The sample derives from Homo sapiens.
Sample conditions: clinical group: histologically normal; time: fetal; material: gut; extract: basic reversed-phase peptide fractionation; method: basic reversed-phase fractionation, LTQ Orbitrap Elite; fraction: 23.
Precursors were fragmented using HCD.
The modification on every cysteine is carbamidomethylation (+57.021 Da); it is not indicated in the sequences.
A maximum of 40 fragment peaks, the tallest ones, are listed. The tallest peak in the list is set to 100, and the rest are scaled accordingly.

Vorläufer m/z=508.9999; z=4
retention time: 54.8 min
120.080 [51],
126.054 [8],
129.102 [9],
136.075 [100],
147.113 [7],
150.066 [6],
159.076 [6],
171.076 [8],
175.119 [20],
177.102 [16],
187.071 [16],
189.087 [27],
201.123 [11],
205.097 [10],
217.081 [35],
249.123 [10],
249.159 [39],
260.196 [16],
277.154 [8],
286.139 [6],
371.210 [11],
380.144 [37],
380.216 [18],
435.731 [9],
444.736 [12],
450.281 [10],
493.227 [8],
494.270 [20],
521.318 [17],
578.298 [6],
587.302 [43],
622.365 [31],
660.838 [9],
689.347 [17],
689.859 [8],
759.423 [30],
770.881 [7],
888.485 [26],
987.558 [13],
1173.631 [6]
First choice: SEYIYGFGEVEHTAFKR
Est. probability: 99%
Alternative assignments: none in contention
Modifications: none; Molecular formula: C94H133N23O28; Calculated monoisotopic mass: 2031.9690 Da; Intensity explained: 83%; Neutral mass: 2031.970 Da; Order taken from the database: S1-E2, G8-E9, F15-K16
Annotated peaks: y1 175.119, y3 450.281, y4 521.318, y5 622.365, y6 759.423, y6^2+ 380.216, y7^2+ 444.736, y8^2+ 494.270, y10^2+ 587.302, y11^2+ 660.838, y12^2+ 689.347, y13^2+ 770.881, b2 217.081, b3 380.144, b4 493.227, y6-18^2+ 371.210, y7-18^2+ 435.731, y10-18^2+ 578.298, a2 189.087, int. GE-28 159.076, int. GF-28 177.102, int. GE 187.071, int. GF 205.097, int. YI-28 249.159, int. YI 277.154, int. GEV 286.139, F immonium 120.080, Y immonium 136.075